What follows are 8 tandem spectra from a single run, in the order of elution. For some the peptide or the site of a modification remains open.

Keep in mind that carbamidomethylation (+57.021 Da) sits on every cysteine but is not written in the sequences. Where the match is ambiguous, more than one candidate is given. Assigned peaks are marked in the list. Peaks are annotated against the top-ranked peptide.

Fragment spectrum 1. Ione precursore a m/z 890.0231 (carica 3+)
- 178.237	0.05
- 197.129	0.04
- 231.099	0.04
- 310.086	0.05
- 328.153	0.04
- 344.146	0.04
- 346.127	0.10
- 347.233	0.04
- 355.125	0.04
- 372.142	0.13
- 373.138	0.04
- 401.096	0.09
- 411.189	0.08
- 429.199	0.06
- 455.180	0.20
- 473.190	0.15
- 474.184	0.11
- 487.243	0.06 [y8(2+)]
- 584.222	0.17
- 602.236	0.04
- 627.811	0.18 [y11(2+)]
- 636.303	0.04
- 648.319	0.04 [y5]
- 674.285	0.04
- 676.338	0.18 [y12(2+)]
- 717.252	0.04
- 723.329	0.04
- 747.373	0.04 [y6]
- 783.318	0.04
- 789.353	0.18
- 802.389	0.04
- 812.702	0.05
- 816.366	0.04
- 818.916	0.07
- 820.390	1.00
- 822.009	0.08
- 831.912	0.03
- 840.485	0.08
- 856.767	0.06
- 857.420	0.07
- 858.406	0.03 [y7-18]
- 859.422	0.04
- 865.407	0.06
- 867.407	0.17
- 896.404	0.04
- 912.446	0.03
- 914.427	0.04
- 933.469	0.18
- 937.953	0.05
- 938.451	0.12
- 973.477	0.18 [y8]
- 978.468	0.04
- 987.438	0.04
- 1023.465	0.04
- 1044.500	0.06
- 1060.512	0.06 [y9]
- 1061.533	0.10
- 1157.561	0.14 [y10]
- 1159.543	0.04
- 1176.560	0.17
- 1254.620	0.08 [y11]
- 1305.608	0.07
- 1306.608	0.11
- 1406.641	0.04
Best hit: ECS(+79.97)LS(+79.97)PKSTS(+79.97)PPPSPEVWAESR
How sure: long shot
Other contenders: ECSLS(+79.97)PKS(+79.97)TS(+79.97)PPPSPEVWAESR (long shot); ECSLS(+79.97)PKST(+79.97)S(+79.97)PPPSPEVWAESR (long shot); ECS(+79.97)LS(+79.97)PKS(+79.97)TSPPPSPEVWAESR (long shot)
These differ only in where the modification sits.

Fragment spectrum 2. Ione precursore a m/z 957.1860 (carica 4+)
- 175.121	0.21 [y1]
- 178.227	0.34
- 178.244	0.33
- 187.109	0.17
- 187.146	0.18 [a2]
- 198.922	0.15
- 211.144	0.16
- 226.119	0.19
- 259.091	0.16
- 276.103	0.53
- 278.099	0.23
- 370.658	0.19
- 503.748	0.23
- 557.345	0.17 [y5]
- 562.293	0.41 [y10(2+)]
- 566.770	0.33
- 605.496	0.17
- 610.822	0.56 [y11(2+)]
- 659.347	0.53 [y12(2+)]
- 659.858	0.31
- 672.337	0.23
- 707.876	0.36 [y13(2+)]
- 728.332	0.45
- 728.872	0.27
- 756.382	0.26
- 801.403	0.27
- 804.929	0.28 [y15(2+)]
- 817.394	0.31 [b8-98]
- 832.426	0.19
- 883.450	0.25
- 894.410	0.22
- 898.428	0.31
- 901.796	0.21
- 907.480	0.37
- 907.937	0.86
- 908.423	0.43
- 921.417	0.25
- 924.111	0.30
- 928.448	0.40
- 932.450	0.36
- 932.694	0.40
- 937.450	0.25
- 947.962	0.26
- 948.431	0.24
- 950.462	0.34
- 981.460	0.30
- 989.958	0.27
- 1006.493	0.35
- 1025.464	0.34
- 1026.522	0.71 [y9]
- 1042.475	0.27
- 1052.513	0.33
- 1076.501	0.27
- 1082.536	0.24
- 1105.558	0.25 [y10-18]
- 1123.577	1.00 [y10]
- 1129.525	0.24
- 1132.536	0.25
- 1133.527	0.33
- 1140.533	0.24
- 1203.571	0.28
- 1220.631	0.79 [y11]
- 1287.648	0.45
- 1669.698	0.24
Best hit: TLGSQS(+79.97)FNTSDSTM(+15.99)LTPPSS(+79.97)PPPPPPPNEEPATLR at M+2
How sure: long shot
Other contenders: TLGS(+79.97)QSFNTSDSTM(+15.99)LTPPSS(+79.97)PPPPPPPNEEPATLR at M+2 (long shot); TLGSQS(+79.97)FNTSDSTM(+15.99)LT(+79.97)PPSSPPPPPPPNEEPATLR at M+2 (long shot); TLGS(+79.97)QSFNTSDSTM(+15.99)LT(+79.97)PPSSPPPPPPPNEEPATLR at M+2 (long shot)
These differ only in where the modification sits.

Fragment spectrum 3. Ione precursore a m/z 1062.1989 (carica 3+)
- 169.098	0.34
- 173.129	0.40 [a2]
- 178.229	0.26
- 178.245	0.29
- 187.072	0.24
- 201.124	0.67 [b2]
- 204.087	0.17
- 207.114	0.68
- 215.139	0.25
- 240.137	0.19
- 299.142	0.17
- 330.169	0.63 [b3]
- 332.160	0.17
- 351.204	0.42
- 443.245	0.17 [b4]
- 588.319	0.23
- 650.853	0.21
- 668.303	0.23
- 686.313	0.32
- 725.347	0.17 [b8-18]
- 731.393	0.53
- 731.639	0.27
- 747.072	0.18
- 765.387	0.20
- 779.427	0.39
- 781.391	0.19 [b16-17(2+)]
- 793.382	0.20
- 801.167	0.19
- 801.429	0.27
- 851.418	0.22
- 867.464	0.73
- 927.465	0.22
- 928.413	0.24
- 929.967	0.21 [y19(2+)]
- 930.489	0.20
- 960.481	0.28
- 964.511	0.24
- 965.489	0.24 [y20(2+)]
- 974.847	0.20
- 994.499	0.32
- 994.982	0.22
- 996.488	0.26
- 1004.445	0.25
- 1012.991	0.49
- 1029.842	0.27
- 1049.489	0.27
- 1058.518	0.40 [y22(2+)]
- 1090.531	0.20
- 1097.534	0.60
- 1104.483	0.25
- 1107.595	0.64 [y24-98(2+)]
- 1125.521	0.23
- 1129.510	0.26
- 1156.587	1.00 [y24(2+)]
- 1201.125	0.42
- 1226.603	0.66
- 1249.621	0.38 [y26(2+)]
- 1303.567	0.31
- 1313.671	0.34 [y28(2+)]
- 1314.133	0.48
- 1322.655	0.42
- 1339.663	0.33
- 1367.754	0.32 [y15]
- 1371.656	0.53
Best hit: SLELN(+0.98)GAGEPVEGAPRAS(+79.97)PGPGGLSGGESLLVK at M+1
How sure: likely
Other contenders: SLELNGAGEPVEGAPRAS(+79.97)PGPGGLSGGESLLVK at M+2 (long shot)
Either deamidation, or the instrument picked a heavier isotope.

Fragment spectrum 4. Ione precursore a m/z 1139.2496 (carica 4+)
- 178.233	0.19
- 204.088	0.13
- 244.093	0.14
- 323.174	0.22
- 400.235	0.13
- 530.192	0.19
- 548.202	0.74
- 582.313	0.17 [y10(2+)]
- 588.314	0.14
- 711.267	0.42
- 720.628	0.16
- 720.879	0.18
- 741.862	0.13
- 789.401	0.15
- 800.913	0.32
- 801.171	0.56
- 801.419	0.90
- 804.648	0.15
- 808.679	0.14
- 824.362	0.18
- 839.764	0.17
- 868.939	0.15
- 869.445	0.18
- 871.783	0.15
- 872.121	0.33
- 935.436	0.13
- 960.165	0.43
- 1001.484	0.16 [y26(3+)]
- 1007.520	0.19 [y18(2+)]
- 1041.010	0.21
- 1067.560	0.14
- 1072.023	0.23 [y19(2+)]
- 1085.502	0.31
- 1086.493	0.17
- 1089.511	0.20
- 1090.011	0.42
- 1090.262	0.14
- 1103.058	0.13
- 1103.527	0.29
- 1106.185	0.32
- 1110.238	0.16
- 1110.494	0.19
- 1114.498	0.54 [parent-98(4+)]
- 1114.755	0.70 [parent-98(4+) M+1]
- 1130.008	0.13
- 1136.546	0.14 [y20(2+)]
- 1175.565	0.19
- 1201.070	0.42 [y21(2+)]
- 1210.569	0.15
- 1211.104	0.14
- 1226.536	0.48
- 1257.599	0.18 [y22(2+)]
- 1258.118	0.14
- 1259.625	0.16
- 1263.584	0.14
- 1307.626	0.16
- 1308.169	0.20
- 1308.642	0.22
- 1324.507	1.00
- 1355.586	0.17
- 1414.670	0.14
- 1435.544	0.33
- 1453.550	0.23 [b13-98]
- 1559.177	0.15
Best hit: KAS(+79.97)TS(+79.97)LTDDEVEDEEETIEEEEAHEGLVDHHTELTNLAK at M+1
How sure: long shot
Other contenders: KAST(+79.97)S(+79.97)LTDDEVEDEEETIEEEEAHEGLVDHHTELTNLAK at M+1 (long shot); KASTS(+79.97)LT(+79.97)DDEVEDEEETIEEEEAHEGLVDHHTELTNLAK at M+1 (long shot); KAS(+79.97)TSLT(+79.97)DDEVEDEEETIEEEEAHEGLVDHHTELTNLAK at M+1 (long shot)
These differ only in where the modification sits.

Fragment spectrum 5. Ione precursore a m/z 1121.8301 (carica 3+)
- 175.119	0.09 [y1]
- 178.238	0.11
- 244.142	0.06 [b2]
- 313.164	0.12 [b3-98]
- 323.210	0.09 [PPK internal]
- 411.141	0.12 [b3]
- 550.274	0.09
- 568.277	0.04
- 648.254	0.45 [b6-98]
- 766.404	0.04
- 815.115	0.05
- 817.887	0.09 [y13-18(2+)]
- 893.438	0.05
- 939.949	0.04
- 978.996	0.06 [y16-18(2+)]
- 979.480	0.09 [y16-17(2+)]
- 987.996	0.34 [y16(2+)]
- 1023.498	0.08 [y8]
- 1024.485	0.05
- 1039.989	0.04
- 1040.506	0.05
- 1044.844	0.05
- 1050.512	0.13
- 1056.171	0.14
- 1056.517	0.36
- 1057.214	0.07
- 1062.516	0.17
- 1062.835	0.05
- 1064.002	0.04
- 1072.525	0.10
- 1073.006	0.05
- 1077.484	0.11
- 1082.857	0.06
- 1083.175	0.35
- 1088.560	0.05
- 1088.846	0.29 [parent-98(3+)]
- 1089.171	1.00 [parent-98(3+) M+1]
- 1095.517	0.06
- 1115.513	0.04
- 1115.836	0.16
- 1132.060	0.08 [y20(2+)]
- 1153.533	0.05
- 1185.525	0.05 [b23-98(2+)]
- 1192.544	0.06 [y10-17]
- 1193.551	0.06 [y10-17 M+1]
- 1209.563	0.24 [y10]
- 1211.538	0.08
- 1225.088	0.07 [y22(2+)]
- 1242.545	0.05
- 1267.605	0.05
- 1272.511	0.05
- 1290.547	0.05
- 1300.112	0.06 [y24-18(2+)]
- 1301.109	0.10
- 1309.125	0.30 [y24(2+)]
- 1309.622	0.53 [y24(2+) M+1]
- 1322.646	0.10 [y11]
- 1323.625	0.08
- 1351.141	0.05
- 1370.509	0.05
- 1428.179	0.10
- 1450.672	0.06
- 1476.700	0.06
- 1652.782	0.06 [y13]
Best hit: SRS(+79.97)PGT(+79.97)PAGEGSGSPPKW(+15.99)QIGEQEFEALMR at M+1
How sure: very likely
Other contenders: none found

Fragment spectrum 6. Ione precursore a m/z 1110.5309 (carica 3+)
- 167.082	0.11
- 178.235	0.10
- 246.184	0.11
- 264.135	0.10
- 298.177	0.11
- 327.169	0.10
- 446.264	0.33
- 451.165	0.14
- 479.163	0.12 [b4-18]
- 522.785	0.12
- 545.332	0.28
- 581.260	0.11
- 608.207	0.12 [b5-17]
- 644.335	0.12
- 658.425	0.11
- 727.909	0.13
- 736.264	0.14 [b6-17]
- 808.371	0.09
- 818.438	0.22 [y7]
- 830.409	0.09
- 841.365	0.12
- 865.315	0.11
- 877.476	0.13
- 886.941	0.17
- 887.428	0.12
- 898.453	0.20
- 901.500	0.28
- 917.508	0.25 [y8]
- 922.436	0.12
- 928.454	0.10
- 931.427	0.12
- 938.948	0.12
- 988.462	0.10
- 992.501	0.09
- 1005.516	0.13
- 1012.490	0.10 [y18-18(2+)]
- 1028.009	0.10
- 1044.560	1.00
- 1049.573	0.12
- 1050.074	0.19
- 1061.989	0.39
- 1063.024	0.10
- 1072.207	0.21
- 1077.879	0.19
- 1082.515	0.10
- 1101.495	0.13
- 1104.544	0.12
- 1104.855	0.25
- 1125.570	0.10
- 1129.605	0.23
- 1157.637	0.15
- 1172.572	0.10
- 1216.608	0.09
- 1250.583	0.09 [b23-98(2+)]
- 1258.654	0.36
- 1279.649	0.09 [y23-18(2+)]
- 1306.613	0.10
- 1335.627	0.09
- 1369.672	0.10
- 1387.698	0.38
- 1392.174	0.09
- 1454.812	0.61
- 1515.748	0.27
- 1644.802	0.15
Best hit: S(+79.97)ESLQQNLLHGYAFSQDENGIVSQSEVIR at M+1
How sure: toss-up
Other contenders: none found

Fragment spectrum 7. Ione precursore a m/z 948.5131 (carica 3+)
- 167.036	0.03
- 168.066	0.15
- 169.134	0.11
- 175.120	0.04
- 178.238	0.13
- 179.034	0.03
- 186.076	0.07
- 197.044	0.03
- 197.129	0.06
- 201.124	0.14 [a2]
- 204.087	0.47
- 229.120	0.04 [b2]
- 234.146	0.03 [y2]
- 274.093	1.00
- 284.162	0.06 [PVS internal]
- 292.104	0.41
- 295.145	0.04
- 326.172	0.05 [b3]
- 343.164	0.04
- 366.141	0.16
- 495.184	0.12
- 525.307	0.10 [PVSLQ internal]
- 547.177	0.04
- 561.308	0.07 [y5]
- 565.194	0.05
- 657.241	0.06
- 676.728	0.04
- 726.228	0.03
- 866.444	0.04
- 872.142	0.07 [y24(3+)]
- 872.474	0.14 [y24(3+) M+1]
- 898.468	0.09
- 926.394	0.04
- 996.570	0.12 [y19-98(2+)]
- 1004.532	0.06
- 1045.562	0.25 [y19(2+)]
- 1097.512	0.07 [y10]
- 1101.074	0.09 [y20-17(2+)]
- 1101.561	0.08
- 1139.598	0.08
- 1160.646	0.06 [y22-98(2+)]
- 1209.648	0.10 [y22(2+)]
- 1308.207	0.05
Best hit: DIPVSLQPVLDTLLQLSGPKS(+79.97)PMVSK at M+1
How sure: likely
Other contenders: DIPVSLQPVLDTLLQLS(+79.97)GPKSPMVSK at M+1 (long shot)
These differ only in where the modification sits.

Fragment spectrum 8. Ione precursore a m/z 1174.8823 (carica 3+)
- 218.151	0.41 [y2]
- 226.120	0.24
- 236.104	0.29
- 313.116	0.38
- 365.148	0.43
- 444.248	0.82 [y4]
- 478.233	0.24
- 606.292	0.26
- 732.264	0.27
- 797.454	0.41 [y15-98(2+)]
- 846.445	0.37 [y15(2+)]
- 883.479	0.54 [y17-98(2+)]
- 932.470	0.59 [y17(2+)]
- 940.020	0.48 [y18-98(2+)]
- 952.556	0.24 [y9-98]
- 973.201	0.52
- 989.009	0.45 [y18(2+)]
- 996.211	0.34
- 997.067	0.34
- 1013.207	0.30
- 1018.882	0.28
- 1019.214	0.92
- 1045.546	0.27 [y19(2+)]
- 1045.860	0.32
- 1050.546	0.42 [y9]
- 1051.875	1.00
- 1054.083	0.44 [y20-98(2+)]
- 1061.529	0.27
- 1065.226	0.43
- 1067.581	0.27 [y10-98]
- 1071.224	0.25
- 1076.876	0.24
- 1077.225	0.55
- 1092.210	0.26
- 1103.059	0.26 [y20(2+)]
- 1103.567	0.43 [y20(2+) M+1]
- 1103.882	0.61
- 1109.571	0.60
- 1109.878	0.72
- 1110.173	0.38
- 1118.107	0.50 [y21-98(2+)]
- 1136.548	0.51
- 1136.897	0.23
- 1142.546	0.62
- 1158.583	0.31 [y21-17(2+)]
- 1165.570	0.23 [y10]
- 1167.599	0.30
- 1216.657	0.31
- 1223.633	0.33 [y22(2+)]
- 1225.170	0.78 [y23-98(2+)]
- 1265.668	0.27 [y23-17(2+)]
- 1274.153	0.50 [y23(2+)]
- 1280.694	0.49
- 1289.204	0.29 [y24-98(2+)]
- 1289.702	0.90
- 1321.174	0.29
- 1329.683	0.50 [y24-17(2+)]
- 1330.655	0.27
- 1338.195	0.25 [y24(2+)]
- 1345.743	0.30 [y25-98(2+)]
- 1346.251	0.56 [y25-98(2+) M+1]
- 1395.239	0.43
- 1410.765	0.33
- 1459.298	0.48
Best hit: S(+79.97)SSS(+79.97)PELQTLQDILGDLGDKIDIGRLS(+79.97)PEAK
How sure: long shot
Other contenders: SSS(+79.97)S(+79.97)PELQTLQDILGDLGDKIDIGRLS(+79.97)PEAK (long shot); SS(+79.97)SS(+79.97)PELQTLQDILGDLGDKIDIGRLS(+79.97)PEAK (long shot); S(+79.97)SS(+79.97)SPELQTLQDILGDLGDKIDIGRLS(+79.97)PEAK (long shot)
These differ only in where the modification sits.

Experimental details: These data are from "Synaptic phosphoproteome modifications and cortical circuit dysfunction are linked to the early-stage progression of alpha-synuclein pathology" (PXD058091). Species of origin: Mus musculus. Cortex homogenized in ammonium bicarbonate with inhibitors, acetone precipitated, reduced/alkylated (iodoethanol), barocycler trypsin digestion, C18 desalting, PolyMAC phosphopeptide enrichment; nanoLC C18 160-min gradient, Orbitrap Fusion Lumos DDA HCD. Experimental condition: strain: C57; material: sensorimotor cortex homogenate; treatment: alpha-synuclein preformed fibrils; time: 3 months post-injection; extract: phosphopeptide enrichment (PolyMAC). Digestion was done with trypsin. Fragmentation by HCD; spectra measured on Orbitrap Fusion Lumos.